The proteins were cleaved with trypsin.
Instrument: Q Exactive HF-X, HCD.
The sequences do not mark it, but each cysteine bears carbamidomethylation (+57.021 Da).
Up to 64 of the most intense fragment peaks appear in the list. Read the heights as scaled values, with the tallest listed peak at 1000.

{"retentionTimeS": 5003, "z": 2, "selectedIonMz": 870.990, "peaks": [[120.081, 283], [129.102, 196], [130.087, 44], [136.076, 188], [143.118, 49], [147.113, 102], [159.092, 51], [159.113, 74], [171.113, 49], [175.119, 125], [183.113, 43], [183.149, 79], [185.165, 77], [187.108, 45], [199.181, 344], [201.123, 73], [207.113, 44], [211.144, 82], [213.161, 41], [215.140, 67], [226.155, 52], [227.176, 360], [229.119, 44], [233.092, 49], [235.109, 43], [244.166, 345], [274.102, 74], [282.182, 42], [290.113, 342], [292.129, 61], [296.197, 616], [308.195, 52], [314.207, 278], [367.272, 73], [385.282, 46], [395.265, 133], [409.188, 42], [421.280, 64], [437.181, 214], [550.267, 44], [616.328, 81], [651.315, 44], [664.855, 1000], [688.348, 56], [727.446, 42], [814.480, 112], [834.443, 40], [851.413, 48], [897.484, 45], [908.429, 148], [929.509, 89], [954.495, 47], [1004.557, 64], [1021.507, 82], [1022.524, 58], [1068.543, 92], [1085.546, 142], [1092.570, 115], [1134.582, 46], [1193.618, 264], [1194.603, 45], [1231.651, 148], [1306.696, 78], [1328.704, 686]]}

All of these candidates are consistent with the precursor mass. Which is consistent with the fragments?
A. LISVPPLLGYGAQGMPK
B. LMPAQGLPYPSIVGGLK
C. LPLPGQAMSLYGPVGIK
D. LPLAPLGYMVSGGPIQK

A

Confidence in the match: 0.99
Interpreted peaks: [(129.102, "y(1)-H2O+"), (130.087, "y(1)-NH3+"), (136.076, "Imm-Y"), (143.118, "internal LG-CO"), (147.113, "y(1)+"), (159.113, "internal SV-CO"), (171.113, "internal LG"), (183.113, "internal IS-H2O"), (183.149, "internal PL-CO"), (187.108, "internal SV"), (199.181, "a(2)+"), (201.123, "internal IS"), (211.144, "internal PL"), (226.155, "y(2)-H2O+"), (227.176, "b(2)+"), (244.166, "y(2)+"), (292.129, "internal YGA"), (296.197, "b(3)-H2O+"), (308.195, "internal PPL"), (314.207, "b(3)+"), (395.265, "b(4)-H2O+"), (421.280, "internal PPLL"), (616.328, "y(12)++"), (664.855, "y(13)++"), (688.348, "y(7)+"), (851.413, "y(8)+"), (908.429, "y(9)+"), (1021.507, "y(10)+"), (1231.651, "y(12)+"), (1328.704, "y(13)+")]